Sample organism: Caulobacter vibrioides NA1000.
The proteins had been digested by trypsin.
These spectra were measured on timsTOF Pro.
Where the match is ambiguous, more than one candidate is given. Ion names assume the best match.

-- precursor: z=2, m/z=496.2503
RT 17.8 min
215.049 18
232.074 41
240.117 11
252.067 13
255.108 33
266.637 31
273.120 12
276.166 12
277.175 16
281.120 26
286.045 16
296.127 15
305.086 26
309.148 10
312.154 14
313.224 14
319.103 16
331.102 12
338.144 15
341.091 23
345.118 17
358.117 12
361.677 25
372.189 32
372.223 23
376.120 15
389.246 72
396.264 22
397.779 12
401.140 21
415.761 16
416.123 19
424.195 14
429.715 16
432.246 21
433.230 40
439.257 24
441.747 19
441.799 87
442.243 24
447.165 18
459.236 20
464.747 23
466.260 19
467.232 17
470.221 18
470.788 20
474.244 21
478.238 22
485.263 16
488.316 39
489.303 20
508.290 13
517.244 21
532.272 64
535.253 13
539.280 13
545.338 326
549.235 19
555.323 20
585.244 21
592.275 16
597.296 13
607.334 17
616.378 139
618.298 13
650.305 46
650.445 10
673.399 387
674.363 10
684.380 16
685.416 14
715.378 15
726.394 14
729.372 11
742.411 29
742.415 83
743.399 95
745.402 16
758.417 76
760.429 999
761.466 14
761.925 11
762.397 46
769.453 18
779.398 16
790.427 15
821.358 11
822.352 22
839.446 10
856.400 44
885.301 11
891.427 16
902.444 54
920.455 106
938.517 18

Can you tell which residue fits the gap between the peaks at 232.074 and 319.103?
The observed gap, 87.029, agrees with the residue mass of serine (S), 87.032.

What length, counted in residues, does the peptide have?
Its length is 10 residues.

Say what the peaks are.
232.07: b(2), 273.12: SGAG internal, 276.17: y(2), 319.10: b(3), 358.12: b(4)-H2O, 372.22: y(3)-NH3, 389.25: y(3), 447.17: b(5), 488.32: y(4), 545.34: y(5), 585.24: b(7)-H2O, 616.38: y(6), 673.40: y(7), 742.42: y(8)-H2O, 743.40: y(8)-NH3, 760.43: y(8), 902.44: y(9)-H2O, 920.46: y(9)

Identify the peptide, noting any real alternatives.
AC(+57.02)SGAGVITR, 0.99

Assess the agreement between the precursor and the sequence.
Calculated m/z 496.2531 implies an error of -5.7 ppm.

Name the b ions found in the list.
b2, b3 and b5.

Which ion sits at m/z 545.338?
That peak, m/z 545.338, is y(5): the last 5 residues (GVITR), charge 1+.